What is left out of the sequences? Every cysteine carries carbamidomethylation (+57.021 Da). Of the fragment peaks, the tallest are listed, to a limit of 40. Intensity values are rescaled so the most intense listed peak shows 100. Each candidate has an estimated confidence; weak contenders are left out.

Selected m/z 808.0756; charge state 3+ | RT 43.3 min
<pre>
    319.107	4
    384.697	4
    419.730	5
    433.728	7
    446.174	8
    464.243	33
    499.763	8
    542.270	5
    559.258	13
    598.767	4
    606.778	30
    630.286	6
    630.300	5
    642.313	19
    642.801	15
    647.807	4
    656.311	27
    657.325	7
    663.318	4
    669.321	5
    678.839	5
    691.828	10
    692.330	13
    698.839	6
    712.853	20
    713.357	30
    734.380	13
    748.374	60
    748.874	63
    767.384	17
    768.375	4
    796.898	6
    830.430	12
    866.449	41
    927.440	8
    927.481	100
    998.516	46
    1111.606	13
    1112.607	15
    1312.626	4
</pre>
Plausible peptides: no confident match

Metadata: In terms of species, the sample is from Candidatus Lokiarchaeum ossiferum. Protease used: trypsin. These spectra were measured on timsTOF HT.